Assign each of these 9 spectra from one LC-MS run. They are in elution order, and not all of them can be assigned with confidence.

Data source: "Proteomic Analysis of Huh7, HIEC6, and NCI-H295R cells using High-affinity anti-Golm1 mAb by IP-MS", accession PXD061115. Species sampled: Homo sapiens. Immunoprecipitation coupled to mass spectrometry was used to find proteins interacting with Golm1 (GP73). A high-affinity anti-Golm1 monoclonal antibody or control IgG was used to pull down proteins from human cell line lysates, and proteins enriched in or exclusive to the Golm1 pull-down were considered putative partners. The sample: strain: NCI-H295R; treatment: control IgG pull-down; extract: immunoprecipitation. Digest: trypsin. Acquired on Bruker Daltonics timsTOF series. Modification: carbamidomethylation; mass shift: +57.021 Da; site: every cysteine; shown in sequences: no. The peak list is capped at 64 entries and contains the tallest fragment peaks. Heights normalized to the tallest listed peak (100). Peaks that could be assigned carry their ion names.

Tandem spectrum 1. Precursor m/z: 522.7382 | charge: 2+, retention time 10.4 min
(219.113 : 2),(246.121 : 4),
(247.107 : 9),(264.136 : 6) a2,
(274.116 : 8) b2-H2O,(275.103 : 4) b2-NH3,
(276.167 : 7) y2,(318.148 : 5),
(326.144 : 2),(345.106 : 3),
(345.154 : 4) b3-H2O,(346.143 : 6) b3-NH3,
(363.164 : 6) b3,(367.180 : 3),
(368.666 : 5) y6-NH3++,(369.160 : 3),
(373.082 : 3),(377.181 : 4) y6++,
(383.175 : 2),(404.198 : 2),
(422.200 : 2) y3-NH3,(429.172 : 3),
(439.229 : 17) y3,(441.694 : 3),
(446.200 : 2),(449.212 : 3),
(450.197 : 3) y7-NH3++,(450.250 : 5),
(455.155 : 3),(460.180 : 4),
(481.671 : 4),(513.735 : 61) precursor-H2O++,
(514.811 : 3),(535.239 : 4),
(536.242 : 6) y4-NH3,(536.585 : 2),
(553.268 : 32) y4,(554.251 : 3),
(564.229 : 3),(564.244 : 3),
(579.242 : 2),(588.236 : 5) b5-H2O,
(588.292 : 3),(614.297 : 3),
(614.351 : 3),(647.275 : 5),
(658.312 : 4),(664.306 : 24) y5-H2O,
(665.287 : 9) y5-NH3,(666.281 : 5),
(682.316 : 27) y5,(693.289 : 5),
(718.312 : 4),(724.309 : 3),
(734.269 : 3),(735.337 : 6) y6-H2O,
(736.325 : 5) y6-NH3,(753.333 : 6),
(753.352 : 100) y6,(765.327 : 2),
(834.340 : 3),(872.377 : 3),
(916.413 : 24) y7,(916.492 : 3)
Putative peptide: QYAENYTR
Conf.: 99%
Mods: none

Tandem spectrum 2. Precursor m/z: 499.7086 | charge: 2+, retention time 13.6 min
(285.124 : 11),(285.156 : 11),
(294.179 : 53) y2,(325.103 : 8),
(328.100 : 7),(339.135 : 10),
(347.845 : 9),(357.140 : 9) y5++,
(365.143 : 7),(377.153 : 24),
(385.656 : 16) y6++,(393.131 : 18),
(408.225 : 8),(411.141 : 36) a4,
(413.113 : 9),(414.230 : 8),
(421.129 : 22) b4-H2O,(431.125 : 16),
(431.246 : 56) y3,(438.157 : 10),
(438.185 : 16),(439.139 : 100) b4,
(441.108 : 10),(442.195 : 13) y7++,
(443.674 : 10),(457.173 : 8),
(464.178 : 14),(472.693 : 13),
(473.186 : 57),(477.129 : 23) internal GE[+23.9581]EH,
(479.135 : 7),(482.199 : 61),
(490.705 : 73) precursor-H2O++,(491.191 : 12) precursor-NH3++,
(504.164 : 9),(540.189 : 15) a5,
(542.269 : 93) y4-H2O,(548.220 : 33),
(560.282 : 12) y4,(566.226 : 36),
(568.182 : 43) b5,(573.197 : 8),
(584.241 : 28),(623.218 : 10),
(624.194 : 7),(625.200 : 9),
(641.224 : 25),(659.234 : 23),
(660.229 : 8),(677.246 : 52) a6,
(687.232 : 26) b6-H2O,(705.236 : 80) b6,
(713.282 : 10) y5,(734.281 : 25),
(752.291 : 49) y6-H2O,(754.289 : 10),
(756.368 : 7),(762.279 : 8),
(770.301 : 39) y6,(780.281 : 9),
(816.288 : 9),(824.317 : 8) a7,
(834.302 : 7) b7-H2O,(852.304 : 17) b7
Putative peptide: DLGEEHFK, carrying an aluminium ion in place of three protons (+23.958 Da) at an undetermined site
Conf.: 90%

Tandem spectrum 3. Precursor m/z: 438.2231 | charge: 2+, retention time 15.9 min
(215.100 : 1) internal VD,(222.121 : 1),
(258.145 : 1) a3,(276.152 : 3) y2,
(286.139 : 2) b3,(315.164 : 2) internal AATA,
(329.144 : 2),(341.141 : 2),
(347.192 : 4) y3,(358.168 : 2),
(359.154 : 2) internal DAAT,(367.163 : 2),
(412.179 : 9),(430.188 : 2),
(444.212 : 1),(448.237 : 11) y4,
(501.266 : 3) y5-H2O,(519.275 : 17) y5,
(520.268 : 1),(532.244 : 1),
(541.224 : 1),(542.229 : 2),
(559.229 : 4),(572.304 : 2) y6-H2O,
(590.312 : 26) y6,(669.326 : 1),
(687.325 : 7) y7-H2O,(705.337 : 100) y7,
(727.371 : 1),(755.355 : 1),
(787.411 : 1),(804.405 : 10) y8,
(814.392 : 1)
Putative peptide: AVDAATAEK
Conf.: 99%
Mods: none

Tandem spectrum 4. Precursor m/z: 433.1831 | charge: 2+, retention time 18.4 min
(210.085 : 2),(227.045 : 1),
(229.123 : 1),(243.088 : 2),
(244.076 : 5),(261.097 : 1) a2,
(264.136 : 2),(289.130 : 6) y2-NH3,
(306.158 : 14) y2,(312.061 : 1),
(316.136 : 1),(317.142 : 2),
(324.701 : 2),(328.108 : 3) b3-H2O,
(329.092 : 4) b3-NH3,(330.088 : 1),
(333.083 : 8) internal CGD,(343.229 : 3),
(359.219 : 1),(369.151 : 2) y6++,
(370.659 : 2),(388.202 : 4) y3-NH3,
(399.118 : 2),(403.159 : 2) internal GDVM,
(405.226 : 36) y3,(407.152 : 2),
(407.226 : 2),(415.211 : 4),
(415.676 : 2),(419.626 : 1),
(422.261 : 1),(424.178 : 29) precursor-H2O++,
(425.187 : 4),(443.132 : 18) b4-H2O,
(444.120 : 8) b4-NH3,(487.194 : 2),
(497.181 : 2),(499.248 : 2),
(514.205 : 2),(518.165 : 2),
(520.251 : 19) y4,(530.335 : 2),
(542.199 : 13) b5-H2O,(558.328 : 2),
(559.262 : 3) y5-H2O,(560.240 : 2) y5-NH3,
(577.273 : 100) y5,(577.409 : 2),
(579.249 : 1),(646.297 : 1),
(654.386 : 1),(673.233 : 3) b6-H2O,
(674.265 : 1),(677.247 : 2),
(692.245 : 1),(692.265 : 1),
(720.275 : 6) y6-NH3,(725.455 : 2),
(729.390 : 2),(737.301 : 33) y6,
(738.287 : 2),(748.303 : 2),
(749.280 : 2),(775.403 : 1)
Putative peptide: QCGDVMR
Conf.: 99%
Mods: only the fixed ones

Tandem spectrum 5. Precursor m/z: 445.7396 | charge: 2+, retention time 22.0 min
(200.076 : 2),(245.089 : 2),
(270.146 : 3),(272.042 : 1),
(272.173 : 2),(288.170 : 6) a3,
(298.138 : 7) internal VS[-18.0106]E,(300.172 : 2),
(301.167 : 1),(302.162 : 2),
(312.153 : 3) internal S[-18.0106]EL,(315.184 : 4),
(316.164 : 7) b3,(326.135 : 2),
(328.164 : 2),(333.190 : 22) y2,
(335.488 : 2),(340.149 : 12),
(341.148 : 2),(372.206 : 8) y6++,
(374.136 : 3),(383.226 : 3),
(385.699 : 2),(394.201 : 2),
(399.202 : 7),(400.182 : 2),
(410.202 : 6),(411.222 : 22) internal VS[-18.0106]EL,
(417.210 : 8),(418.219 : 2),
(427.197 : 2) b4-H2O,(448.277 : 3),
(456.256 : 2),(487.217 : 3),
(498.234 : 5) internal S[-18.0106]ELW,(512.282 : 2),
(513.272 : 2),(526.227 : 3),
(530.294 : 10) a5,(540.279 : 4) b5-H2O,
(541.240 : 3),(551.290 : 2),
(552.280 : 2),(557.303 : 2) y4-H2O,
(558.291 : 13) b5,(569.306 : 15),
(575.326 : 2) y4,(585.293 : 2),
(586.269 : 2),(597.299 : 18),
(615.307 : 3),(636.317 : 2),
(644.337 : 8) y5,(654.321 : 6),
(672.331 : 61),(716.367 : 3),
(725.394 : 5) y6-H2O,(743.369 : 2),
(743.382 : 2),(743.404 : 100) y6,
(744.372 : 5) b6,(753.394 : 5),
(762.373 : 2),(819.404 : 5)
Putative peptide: FVS[-18.0106]ELWK
Conf.: 60%
Runners-up: FVSE[-18.0106]LWK - 25%
The site of the modification is ambiguous.

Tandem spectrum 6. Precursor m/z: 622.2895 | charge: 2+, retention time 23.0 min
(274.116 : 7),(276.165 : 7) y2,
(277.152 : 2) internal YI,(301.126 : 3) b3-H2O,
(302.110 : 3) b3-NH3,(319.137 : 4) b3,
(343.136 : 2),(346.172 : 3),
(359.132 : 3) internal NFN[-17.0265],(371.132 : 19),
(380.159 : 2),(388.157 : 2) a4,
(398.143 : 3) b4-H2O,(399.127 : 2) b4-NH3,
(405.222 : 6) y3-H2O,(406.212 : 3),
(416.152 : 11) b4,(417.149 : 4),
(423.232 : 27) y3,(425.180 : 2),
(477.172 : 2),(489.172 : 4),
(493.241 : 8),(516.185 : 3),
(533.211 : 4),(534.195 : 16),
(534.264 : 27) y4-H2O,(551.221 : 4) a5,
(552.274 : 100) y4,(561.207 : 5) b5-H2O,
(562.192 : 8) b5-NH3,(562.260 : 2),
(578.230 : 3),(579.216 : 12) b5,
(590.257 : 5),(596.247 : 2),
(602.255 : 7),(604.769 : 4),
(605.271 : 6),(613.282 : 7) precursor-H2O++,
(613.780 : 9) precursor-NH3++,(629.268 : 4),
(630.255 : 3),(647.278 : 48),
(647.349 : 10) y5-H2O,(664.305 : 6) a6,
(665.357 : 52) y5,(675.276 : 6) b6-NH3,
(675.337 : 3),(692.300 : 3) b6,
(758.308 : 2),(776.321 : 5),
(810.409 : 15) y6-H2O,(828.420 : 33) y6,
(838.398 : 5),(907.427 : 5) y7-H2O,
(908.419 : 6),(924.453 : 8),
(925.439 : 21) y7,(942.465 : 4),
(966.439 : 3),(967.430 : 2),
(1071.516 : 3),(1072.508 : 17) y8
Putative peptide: GNFN[-17.0265]YIEFTR
Conf.: 75%

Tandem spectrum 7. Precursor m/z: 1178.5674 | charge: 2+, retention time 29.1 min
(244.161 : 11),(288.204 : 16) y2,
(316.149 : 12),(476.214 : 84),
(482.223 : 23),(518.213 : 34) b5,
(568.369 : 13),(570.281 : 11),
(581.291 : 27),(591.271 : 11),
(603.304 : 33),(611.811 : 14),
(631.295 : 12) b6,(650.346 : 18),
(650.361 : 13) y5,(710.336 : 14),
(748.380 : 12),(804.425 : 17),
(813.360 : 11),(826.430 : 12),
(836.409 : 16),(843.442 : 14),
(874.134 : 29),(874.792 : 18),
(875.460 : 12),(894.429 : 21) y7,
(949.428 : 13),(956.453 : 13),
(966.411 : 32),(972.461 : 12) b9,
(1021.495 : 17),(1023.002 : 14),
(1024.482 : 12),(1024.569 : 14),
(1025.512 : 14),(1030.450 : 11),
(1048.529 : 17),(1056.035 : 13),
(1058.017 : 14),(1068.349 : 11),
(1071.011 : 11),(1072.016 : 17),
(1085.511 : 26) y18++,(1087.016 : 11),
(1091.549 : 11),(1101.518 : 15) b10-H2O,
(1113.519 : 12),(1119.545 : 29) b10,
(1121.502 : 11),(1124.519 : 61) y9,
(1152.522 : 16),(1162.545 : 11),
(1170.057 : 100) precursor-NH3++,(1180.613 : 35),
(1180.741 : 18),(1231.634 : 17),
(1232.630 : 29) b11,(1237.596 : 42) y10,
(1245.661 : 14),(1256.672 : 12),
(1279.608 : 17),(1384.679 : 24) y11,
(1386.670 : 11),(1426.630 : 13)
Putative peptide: SVN[+0.9840]ESLNNLFITEEDYQALR
Conf.: 75%

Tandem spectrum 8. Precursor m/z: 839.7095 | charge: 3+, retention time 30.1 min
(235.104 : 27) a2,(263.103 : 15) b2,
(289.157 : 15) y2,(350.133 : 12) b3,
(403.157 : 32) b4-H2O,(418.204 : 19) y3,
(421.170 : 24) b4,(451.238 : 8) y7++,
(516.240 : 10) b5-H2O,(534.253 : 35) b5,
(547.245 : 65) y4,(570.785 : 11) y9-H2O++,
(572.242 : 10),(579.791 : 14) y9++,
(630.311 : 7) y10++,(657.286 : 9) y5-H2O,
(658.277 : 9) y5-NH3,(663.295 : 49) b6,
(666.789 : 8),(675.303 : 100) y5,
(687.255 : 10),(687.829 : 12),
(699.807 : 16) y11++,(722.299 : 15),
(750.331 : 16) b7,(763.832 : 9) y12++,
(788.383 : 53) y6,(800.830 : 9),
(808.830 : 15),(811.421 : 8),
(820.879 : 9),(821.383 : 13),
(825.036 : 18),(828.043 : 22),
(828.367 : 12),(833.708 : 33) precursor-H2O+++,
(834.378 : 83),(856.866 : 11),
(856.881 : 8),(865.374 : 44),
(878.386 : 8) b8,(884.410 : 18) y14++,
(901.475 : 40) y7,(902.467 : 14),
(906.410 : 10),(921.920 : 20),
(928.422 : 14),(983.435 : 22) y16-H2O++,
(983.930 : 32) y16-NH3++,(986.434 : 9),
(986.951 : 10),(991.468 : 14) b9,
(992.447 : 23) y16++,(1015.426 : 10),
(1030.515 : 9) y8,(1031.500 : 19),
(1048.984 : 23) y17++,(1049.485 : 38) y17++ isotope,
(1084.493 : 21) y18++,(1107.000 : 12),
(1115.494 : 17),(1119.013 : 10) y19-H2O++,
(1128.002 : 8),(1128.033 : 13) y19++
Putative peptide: DFSALESQLQDTQELLQEENR plus an aluminium ion in place of three protons (+23.958 Da), site not determined
Conf.: 90%

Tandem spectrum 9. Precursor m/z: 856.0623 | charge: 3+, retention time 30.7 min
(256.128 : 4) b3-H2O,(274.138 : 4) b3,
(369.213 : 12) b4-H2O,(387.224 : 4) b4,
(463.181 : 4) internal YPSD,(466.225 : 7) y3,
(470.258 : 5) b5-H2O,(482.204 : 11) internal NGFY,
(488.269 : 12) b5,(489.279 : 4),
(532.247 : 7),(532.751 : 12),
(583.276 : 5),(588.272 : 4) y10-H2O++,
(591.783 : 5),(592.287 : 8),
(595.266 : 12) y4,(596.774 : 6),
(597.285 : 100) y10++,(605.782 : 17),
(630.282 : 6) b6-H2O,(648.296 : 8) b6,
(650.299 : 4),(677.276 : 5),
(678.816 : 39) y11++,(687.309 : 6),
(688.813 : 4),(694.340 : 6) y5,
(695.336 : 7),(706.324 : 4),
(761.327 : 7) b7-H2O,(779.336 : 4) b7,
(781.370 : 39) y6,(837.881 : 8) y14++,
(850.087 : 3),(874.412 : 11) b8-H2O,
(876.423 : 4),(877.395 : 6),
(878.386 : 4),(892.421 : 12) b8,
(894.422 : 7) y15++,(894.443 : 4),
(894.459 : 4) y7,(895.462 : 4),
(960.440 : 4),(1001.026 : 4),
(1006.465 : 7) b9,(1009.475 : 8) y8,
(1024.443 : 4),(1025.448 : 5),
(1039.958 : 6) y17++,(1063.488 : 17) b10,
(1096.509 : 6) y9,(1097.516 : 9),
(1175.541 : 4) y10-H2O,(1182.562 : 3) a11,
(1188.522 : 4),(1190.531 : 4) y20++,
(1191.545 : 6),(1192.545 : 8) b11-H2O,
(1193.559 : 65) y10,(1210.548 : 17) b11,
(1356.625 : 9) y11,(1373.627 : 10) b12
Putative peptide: SVSLTCMINGFYPSDISVEW[+3.9949]EK
Conf.: 90%
Mods: oxidation to kynurenine on W20